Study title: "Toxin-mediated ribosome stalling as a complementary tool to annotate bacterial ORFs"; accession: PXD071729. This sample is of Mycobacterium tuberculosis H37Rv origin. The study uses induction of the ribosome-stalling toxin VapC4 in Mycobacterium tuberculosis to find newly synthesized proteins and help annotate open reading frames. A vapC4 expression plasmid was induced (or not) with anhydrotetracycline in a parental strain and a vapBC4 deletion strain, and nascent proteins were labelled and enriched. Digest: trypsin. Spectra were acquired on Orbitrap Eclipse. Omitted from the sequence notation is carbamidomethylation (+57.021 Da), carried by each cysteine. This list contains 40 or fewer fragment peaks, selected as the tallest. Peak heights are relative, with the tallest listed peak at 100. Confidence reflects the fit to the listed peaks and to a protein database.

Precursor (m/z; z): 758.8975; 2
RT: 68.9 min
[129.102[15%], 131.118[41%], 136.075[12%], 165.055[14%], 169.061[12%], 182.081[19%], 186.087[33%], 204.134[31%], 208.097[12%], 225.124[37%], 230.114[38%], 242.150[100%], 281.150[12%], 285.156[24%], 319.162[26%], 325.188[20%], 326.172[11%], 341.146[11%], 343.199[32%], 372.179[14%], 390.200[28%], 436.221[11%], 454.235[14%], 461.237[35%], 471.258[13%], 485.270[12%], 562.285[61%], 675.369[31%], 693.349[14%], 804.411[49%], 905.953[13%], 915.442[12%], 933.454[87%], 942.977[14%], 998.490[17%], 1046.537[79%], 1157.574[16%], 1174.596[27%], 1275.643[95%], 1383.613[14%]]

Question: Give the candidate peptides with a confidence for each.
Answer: LQTQLEEITAADGK (99%)

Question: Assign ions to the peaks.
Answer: 129.102 [y1-H2O]; 204.134 [y2]; 225.124 [b2-NH3]; 230.114 [int(QT)]; 242.150 [b2]; 319.162 [y3]; 325.188 [b3-H2O]; 326.172 [b3-NH3]; 343.199 [b3]; 372.179 [int(LEE)]; 390.200 [y4]; 454.235 [b4-NH3]; 461.237 [y5]; 471.258 [b4]; 562.285 [y6]; 675.369 [y7]; 693.349 [y13-H2O^2]; 804.411 [y8]; 915.442 [y9-H2O]; 933.454 [y9]; 1046.537 [y10]; 1157.574 [y11-NH3]; 1174.596 [y11]; 1275.643 [y12]